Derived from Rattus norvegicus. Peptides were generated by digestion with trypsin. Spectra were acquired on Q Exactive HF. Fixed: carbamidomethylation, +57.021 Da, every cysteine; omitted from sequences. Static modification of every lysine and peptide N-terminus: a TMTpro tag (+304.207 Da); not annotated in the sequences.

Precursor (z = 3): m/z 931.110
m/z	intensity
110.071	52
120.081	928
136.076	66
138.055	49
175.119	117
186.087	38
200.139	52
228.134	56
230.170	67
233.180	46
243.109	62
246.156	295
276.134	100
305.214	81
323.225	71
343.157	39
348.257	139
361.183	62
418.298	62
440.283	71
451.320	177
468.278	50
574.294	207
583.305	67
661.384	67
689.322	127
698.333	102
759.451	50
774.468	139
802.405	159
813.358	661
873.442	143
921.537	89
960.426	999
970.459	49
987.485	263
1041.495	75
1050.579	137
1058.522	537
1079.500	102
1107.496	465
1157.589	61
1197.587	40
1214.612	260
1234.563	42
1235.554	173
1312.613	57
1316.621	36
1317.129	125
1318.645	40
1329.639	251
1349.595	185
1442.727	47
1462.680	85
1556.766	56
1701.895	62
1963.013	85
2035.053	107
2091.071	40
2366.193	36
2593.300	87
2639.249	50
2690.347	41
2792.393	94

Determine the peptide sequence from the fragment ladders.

Precursor record: m/z 931.110 | charge 3+ | neutral mass 2790.308 Da.

Beginning at water plus a proton (19.018), read the y ions from the C-terminus:
y1 175.119: +156.101 = R
y2 246.156: +71.037 = A
y3 361.183: +115.027 = D
y5 574.294: +213.111 = a mass that would fit G + R, or N + V
y6 689.322: +115.028 = D
y7 802.405: +113.083 = L/I
y8 873.442: +71.037 = A
y9 987.485: +114.043 = N
y10 1058.522: +71.037 = A
y11 1157.589: +99.067 = V
y12 1214.612: +57.023 = G
y13 1329.639: +115.027 = D
y14 1442.727: +113.088 = L/I
y15 1556.766: +114.039 = N
Delta mass, final y ion to intact peptide (MH+): 1234.55 = an unassigned stretch

For the b series, read from the N-terminus and start from a proton (1.007):
b1 468.278: +467.271 = Y with the terminal +304.21
b2 583.305: +115.027 = D
b3 698.333: +115.028 = D
b4 813.358: +115.025 = D
b5 960.426: +147.068 = F
b6 1107.496: +147.070 = F
b7 1235.554: +128.058 = Q
b8 1349.595: +114.041 = N
b9 1462.680: +113.085 = L/I

Putting the steps together: YDDDFFQNLDGVANALD[gap 213.111]DAR. This is not a full sequence. Any L could be I.

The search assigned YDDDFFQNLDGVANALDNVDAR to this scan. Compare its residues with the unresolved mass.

- NV: calculated 213.111, observed 213.111
The whole peptide comes to 2790.306 Da, against 2790.308 measured.

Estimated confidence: 0.99
Fragment assignments: F immonium = 120.081; Y immonium = 136.076; y1 = 175.119; internal AN = 186.087; internal NL-CO = 200.139; internal NL = 228.134; internal QN = 243.109; y2 = 246.156; internal FQ = 276.134; cleaved tag = 305.214; y3 = 361.183; a1 = 440.283; b1 = 468.278; y5 = 574.294; b2 = 583.305; y6 = 689.322; b3 = 698.333; y7 = 802.405; b4 = 813.358; y8 = 873.442; b5 = 960.426; y9-NH3 = 970.459; y9 = 987.485; y10-NH3 = 1041.495; y10 = 1058.522; a6 = 1079.500; b6 = 1107.496; y11 = 1157.589; y12-NH3 = 1197.587; y12 = 1214.612; b7 = 1235.554; y13-NH3 = 1312.613; y13 = 1329.639; b8 = 1349.595; y14 = 1442.727; b9 = 1462.680; y15 = 1556.766